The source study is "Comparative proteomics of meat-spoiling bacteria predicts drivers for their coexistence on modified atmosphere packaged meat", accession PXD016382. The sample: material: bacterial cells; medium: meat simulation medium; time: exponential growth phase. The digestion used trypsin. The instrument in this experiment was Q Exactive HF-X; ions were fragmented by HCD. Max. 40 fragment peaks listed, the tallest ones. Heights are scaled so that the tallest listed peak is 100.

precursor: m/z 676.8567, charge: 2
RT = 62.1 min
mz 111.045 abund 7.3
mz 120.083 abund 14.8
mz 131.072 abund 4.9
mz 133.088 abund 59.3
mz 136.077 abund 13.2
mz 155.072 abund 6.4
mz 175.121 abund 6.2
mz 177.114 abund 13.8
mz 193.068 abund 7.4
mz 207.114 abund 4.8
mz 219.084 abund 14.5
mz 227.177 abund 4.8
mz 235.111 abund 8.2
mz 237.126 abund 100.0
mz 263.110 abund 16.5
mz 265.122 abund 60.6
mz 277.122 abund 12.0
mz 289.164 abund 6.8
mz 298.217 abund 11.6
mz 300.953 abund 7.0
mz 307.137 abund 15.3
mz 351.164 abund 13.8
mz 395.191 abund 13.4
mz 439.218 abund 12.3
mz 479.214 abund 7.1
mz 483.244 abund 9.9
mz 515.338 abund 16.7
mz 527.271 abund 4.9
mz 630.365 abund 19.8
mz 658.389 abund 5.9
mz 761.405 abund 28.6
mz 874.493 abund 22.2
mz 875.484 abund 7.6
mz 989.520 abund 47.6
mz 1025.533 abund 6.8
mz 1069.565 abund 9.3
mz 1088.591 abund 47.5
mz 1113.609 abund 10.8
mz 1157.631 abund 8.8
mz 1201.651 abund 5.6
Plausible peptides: {"TYVDLMDLLNR": 0.99}
Modified residues: none
Mass error: +13.5 ppm
Intensity explained: 54%
Stretches of unproven order: T1-Y2
Annotation: 175.121 is y1 +R; 289.164 is y2 +N; 515.338 is y4 +LL; 630.365 is y5 +D; 761.405 is y6 +M; 874.493 is y7 +L; 989.520 is y8 +D; 1088.591 is y9 +V; 265.122 is b2 +TY; 237.126 is a2; 227.177 is internal-LL; 136.077 is imm. Y